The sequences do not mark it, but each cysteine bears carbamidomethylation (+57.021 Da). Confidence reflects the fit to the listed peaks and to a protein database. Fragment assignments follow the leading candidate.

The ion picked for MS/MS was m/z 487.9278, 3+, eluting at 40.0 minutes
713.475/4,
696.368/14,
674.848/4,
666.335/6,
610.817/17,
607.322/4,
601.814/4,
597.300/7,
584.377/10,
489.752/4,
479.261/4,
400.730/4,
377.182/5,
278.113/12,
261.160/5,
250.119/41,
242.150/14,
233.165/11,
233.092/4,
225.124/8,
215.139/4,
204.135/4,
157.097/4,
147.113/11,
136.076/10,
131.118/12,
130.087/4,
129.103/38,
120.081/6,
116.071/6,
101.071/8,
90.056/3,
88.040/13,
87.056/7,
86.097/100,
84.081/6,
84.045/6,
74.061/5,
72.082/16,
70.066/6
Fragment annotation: 147.113 y1 +K, 74.061 y1++, 204.135 y2 +G, 489.752 y9++, 610.817 y11++ +EL, 674.848 y12++ +Q, 242.150 b2 +IQ, 129.103 y1-H2O, 130.087 y1-NH3, 601.814 y11-H2O++, 666.335 y12-NH3++, 225.124 b2-NH3, 215.139 internal-LT, 70.066 imm(P), 84.045 imm(E-H2O), 84.081 imm(K-NH3), 86.097 imm(L/I), 101.071 imm(Q), 136.076 imm(Y)
Rank 1: IQELTGARPYEGK (90%)
Modifications: none
Chemical formula: C64H104N18O21
Share of listed intensity explained: 58%
Backbone bonds with an ion: 5 of 12
Source protein: Alanine--tRNA ligase (ALA1, J9VWG2)
Location: 328-340
Species: Cryptococcus neoformans
Precursor neutral mass: 1460.762 Da
Order not fixed by the main ion series: E3-L4, T5-E11

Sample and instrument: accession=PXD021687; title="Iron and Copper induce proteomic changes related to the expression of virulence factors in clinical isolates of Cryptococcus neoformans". organism=Cryptococcus neoformans VNI. Recorded for this sample: strain: clinical isolate 2807 (VNI); material: cytoplasmic protein extract of yeast cells; medium: minimal medium. Cleaved with trypsin. The peptides were measured on Q Exactive HF.